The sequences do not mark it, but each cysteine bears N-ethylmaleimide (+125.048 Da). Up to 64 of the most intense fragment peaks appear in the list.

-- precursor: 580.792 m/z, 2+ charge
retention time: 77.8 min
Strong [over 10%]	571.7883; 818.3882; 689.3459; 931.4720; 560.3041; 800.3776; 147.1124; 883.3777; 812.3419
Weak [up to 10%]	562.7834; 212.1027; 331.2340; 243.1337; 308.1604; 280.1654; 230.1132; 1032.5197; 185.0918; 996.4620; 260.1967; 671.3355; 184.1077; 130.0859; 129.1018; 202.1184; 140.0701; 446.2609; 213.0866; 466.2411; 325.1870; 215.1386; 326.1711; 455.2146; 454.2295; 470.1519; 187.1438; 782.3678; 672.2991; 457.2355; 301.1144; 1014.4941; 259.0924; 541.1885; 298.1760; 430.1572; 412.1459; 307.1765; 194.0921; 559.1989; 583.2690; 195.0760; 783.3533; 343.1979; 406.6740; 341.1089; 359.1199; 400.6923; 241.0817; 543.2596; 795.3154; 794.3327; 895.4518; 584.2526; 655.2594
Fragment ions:
- y1 +K, 147.1124
- y2 +L, 260.1967
- y3 +A, 331.2340
- y4 +D, 446.2609
- y5 +N, 560.3041
- y6 +E, 689.3459
- y7 +E, 818.3882
- y8 +L, 931.4720
- y8²⁺, 466.2411
- y9 +T, 1032.5197
- b2 +QT, 230.1132
- b3 +L, 343.1979
- y1-H2O, 129.1018
- y1-NH3, 130.0859
- y6-H2O, 671.3355
- y7-H2O, 800.3776
- y7-H2O²⁺, 400.6923
- y8-H2O²⁺, 457.2355
- b2-H2O, 212.1027
- b2-NH3, 213.0866
- b3-H2O, 325.1870
- b3-NH3, 326.1711
- b4-H2O, 454.2295
- b4-NH3, 455.2146
- b5-H2O, 583.2690
- b5-NH3, 584.2526
- b7-H2O, 812.3419
- b8-H2O, 883.3777
- b9-H2O, 996.4620
- a2, 202.1184
- prec-H2O²⁺, 571.7883
- int. TL-CO, 187.1438
- int. TL, 215.1386
- int. EE-H2O, 241.0817
- int. LE, 243.1337
- int. EE, 259.0924
- int. NDA, 301.1144
- int. END-H2O, 341.1089
- int. END, 359.1199
- int. ENDA, 430.1572
Hits:
1. QTLEENDALK	high, 99%
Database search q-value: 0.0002
Residues whose order the peaks leave open: none

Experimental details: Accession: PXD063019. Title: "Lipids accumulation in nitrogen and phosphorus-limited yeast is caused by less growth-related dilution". The study's record names Yarrowia lipolytica and Rhodotorula toruloides. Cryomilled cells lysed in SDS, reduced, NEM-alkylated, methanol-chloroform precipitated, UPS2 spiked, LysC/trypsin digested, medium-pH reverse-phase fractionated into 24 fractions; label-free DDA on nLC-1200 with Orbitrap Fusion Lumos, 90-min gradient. Conditions of this sample: strain: IFO0880; material: cells; method: label-free data-dependent acquisition, Orbitrap Fusion Lumos. The sample was digested using trypsin. The data were collected using HCD fragmentation.